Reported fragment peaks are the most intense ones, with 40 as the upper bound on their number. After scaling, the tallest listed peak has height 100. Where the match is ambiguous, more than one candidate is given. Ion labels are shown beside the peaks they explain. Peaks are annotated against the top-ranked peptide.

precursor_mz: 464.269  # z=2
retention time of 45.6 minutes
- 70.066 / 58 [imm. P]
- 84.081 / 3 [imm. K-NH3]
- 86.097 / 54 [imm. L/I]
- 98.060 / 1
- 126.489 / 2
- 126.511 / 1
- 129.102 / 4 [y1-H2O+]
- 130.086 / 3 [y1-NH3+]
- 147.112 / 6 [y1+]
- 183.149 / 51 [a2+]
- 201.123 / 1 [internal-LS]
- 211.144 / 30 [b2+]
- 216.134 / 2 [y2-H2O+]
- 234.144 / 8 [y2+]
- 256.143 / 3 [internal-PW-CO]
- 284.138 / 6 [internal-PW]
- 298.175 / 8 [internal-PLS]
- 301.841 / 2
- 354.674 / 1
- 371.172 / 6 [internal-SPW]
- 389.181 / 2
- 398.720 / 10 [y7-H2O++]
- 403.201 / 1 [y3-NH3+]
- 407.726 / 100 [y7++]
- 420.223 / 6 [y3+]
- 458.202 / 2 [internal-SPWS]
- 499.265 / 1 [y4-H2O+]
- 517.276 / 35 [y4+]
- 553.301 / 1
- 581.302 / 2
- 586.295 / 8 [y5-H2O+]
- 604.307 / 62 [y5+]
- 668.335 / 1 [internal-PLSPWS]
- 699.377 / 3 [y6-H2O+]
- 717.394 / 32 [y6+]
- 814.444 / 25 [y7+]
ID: IPLSPWSK (prob. 0.99)
Mods: none
Formula: C45H70N10O11
Explained intensity: 98%
Bond coverage: 7 of 7
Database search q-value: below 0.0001

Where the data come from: Organism of origin: Sordaria macrospora. Conditions of this sample: strain: R19027 (wild type); genotype: wild type; genome: PRJNA391581; material: mycelium; time: 7 days; medium: BMM liquid medium; method: trypsin digestion, pH 8. Peptides were generated by digestion with trypsin.